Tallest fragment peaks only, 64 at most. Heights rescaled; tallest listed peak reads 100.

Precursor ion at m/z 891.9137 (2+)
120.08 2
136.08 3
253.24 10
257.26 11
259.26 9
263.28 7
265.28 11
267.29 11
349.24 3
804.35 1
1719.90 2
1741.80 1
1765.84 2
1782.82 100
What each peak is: 1782.82 (precursor) | 136.08 (immonium Y) | 120.08 (immonium F) | 804.35 (y6)
Putative peptide: [TMTpro]-FNNSPDESSYYR
Conf.: low
Next best: none

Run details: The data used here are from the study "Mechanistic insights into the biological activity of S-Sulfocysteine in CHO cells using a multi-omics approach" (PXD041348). The sample derives from Cricetulus griseus. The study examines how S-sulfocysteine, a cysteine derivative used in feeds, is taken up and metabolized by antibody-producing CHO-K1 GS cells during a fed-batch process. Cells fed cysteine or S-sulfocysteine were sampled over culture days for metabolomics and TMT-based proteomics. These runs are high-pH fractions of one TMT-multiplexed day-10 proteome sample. Sample conditions: run type: fraction series; strain: CHO-K1 GS; material: cells; extract: tryptic peptides, high pH reversed-phase fraction; fraction: fraction 2. Protease used: trypsin. The mass spectrometer was timsTOF Pro.